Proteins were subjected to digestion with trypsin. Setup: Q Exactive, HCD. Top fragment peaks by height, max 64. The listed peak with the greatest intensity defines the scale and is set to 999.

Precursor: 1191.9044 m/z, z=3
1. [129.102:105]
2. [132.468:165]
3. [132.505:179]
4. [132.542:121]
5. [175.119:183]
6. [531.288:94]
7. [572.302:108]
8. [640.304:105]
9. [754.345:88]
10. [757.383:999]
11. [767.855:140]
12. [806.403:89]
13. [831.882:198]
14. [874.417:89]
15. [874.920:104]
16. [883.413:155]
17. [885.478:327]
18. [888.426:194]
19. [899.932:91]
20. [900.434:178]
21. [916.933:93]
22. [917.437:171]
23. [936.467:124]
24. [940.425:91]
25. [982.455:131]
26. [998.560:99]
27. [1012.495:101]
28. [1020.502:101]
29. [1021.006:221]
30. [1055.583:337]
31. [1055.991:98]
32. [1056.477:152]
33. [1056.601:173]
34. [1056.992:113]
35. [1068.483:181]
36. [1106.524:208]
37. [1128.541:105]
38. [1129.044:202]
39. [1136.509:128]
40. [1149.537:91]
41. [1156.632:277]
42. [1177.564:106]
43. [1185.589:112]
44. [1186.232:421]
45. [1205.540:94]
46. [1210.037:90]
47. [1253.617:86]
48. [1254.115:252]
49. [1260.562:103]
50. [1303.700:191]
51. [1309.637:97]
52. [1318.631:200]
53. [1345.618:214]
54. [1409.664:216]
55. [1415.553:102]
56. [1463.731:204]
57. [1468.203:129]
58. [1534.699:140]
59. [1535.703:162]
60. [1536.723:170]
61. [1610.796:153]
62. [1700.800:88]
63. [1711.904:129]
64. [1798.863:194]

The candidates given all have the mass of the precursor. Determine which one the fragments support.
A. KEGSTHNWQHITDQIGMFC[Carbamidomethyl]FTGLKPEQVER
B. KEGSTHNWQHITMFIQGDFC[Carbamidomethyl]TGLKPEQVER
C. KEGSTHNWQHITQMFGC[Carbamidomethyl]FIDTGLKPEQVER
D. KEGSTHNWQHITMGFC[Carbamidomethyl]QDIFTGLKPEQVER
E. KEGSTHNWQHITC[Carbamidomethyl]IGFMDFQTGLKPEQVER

Candidate A. Matching the b and y ions to the spectrum gives 28 for A, 18 for B, 16 for C, 17 for D and 15 for E.

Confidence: 99%
Explained peaks:
ion	m/z
y1	175.12
y4	531.29
y6	757.38
y7	885.48
y8	998.56
y9	1055.58
y10	1156.63
y11	1303.70
y12	1463.73
y13	1610.80
y15	1798.86
y15²⁺	899.93
y17²⁺	1020.50
y19²⁺	1128.54
y21²⁺	1253.62
b6	640.30
b7	754.35
b8	940.43
b9	1068.48
b10	1205.54
b11	1318.63
b13	1534.70
b13²⁺	767.86
b14²⁺	831.88
b15²⁺	888.43
b16²⁺	916.93
b17²⁺	982.46
b18²⁺	1055.99
parent-NH3³⁺	1186.23
y15²⁺ 13C	900.43
b16²⁺ 13C	917.44
y17²⁺ 13C	1021.01
y19²⁺ 13C	1129.04
y21²⁺ 13C	1254.12
b13 13C	1535.70